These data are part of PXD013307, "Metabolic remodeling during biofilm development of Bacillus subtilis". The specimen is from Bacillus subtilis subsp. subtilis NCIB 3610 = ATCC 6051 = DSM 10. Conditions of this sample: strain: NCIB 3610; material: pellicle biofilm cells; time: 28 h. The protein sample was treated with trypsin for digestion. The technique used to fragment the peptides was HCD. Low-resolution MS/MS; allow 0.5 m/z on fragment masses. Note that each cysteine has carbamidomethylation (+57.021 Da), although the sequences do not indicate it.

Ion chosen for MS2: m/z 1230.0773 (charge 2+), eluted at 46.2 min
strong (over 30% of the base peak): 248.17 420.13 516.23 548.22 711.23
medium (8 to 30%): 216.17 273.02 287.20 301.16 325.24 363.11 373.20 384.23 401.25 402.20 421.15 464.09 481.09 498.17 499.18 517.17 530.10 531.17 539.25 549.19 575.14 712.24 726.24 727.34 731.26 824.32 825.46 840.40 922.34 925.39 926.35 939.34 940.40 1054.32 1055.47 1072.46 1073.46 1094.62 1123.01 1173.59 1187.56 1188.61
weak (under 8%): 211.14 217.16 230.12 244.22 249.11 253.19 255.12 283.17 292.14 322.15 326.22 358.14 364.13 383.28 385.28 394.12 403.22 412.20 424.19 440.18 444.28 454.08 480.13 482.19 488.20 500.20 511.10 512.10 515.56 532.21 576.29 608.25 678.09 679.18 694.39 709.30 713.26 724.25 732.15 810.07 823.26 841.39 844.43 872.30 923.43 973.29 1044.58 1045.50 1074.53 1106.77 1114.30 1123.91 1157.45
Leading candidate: NTGKDPLNVDSMDFTLYQGDTK
Conf.: 0.99
Monoisotopic mass: 2458.1322 Da | Error: +3.2 ppm | Bonds covered: 17 of 21 | Protein match: Uncharacterized lipoprotein YcdA (ycdA, O34538)
Annotation:
b_2 216.17
y_2-H2O 230.12
y_2 248.17
b_3-H2O 255.12
b_3 273.02
y_3 363.11
a_4 373.20
b_4-H2O 383.28
b_4-NH3 384.23
b_4-NH3 13C 385.28
b_4 401.25
y_4 420.13
y_4 13C 421.15
a_5 488.20
b_5-H2O 498.17
b_5-NH3 499.18
b_5-NH3 13C 500.20
b_5 516.23
b_5 13C 517.17
y_5-H2O 530.10
y_5-NH3 531.17
y_5-NH3 13C 532.21
y_5 548.22
y_5 13C 549.19
b_7-NH3 709.30
y_6 711.23
y_6 13C 712.24
b_7 726.24
b_7 13C 727.34
b_8-NH3 823.26
y_7 824.32
b_8 840.40
b_9-NH3 922.34
b_9-NH3 13C 923.43
y_8 925.39
b_9 939.34
b_10 1054.32
y_9 1072.46
y_10 1187.56